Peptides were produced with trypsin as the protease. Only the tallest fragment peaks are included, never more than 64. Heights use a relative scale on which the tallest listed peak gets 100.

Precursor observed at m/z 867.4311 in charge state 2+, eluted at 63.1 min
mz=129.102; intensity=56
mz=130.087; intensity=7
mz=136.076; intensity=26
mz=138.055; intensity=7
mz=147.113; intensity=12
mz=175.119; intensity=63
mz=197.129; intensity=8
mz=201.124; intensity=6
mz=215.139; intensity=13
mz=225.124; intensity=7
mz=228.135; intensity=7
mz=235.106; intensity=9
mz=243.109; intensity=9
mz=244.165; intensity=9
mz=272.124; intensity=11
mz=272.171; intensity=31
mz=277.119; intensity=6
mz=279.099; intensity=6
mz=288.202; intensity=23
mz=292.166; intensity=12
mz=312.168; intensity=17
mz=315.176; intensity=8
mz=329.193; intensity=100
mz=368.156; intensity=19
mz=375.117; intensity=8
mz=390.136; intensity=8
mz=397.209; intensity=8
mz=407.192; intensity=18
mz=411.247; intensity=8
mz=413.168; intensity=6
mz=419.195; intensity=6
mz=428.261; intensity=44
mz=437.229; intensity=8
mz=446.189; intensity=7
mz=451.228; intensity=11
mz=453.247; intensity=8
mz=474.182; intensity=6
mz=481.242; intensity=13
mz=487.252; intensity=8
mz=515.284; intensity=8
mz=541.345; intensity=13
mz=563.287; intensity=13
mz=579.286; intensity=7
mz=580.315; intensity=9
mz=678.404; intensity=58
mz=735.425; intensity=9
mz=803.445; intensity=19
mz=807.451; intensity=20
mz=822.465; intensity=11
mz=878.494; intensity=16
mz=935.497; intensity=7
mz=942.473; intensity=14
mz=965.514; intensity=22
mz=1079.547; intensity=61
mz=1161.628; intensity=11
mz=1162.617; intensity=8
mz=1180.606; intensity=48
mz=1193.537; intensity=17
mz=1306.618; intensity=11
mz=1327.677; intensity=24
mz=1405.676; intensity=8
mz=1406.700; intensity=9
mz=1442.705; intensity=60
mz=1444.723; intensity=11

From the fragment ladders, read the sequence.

The 2+ precursor at m/z 867.4311 corresponds to a neutral mass of 1732.848 Da.

From the C-terminus, the y series, with water plus one proton (19.018) as its origin:
y1 175.119: +156.101 = R
y3 329.193: +154.074 = maybe G + P; order not shown
y4 428.261: +99.068 = V
y5 541.345: +113.084 = L/I
y6 678.404: +137.059 = H
y7 807.451: +129.047 = E
y8 878.494: +71.043 = A
y9 965.514: +87.020 = S
y10 1079.547: +114.033 = N
y11 1180.606: +101.059 = T
y12 1327.677: +147.071 = F
y13 1442.705: +115.028 = D
From the final y ion to the whole peptide (MH+): 291.15 = maybe K + Y; order not shown

b-ion ladder, read starting at the N-terminus, from a single proton (1.007):
b2 292.166: +291.159 = maybe K + Y; order not shown
b3 407.192: +115.026 = D
b? 1193.537: +786.345 = a gap of unknown composition
b? 1306.618: +113.081 = L/I
b? 1405.676: +99.058 = V
From: last b ion; to: whole peptide (MH+ - H2O); difference: 310.17 = a gap of unknown composition

Reading, N- to C-terminus: {291.159}DFTNSAEHLV{154.074}R (unresolved stretches are given as masses). I and L are not distinguished.

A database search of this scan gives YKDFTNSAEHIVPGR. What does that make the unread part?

291.159 Da is YK, whose residues add up to 291.158.
154.074 Da is PG, whose residues add up to 154.074.
The peptide's calculated mass is 1732.853 Da.

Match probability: 98%
Matched peaks: 136.076 imm. Y, 175.119 y1, 197.129 internal VP, 292.166 b2, 312.168 y3-17, 329.193 y3, 407.192 b3, 428.261 y4, 451.228 internal AEHI, 541.345 y5, 678.404 y6, 807.451 y7, 878.494 y8, 965.514 y9, 1079.547 y10, 1180.606 y11, 1193.537 b10, 1306.618 b11, 1327.677 y12, 1405.676 b12, 1442.705 y13